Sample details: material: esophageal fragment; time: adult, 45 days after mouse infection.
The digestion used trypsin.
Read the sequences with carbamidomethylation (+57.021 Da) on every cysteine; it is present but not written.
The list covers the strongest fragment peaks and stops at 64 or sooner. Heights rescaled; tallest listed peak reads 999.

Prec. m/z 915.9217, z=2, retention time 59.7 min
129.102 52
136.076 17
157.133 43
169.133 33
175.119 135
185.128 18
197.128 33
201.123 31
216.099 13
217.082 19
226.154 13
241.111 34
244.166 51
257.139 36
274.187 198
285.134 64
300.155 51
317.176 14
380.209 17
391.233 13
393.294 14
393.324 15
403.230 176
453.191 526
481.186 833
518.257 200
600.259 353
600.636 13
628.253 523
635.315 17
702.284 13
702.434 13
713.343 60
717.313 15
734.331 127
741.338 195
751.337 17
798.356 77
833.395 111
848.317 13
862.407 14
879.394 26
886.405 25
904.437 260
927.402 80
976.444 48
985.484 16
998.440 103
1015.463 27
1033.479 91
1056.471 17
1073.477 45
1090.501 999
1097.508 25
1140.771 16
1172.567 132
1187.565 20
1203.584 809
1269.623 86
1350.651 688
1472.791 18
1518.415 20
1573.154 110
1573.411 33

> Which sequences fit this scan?
[Gln->pyro-Glu]-QTMHFLGEAVTDDEVR (confident)

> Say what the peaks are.
1090.501 is y10, 481.186 is b4, 1203.584 is y11, 1350.651 is y12, 453.191 is a4, 628.253 is b5, 600.259 is a5, 904.437 is y8, 518.257 is y4, 274.187 is y2, 741.338 is b6, 403.230 is y3, 175.119 is y1, 734.331 is y6, 833.395 is y7, 998.440 is b9, 1033.479 is y9, 927.402 is b8, 798.356 is b7, 285.134 is internal-HF, 713.343 is a6, 300.155 is internal-LGE, 1073.477 is y10-NH3, 257.139 is internal-HF-CO, 201.123 is internal-VT, 1015.463 is y9-H2O, 1097.508 is b10, 217.082 is internal-TD